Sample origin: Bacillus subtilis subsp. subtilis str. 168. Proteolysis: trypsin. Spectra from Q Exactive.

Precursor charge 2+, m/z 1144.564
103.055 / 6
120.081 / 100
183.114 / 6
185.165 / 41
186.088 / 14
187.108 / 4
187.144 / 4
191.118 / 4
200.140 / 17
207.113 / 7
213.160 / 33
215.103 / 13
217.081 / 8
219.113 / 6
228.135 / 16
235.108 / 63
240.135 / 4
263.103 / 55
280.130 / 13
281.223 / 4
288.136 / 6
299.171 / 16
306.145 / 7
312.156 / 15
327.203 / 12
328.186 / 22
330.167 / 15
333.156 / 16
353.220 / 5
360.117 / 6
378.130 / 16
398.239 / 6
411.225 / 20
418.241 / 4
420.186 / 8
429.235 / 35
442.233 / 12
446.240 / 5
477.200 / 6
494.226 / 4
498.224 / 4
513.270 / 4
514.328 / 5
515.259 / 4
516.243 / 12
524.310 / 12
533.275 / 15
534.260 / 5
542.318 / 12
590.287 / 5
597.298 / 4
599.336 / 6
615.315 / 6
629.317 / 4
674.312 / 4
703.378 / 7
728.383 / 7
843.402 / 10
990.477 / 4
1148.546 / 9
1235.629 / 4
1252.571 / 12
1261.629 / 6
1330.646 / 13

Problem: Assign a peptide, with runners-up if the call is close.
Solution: VIDTLGEDFTGLSFANLVDFD (good)

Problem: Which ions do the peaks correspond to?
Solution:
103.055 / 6 unknown
120.081 / 100 immonium F
183.114 / 6 unknown
185.165 / 41 a2
186.088 / 14 int(AN)
187.108 / 4 int(VD-CO)
187.144 / 4 unknown
191.118 / 4 int(FA-CO)
200.140 / 17 int(NL-CO)
207.113 / 7 int(SF-CO)
213.160 / 33 b2
215.103 / 13 int(VD)
217.081 / 8 int(DT)
219.113 / 6 int(FA)
228.135 / 16 int(NL)
235.108 / 63 int(SF)
240.135 / 4 unknown
263.103 / 55 y2-H2O
280.130 / 13 unknown
281.223 / 4 unknown
288.136 / 6 int(FTG-H2O)
299.171 / 16 int(ANL)
306.145 / 7 int(FTG)
312.156 / 15 int(IDT-H2O)
327.203 / 12 int(NLV)
328.186 / 22 b3
330.167 / 15 int(IDT)
333.156 / 16 int(FAN)
353.220 / 5 unknown
360.117 / 6 unknown
378.130 / 16 y3-H2O
398.239 / 6 int(ANLV)
411.225 / 20 b4-H2O
418.241 / 4 unknown
420.186 / 8 int(SFAN)
429.235 / 35 b4
442.233 / 12 int(NLVD)
446.240 / 5 int(FANL)
477.200 / 6 y4-H2O
494.226 / 4 unknown
498.224 / 4 unknown
513.270 / 4 unknown
514.328 / 5 unknown
515.259 / 4 unknown
516.243 / 12 unknown
524.310 / 12 b5-H2O
533.275 / 15 unknown
534.260 / 5 unknown
542.318 / 12 b5
590.287 / 5 y5-H2O
597.298 / 4 unknown
599.336 / 6 b6
615.315 / 6 unknown
629.317 / 4 unknown
674.312 / 4 unknown
703.378 / 7 unknown
728.383 / 7 b7
843.402 / 10 b8
990.477 / 4 b9
1148.546 / 9 b11
1235.629 / 4 unknown
1252.571 / 12 unknown
1261.629 / 6 b12
1330.646 / 13 b13-H2O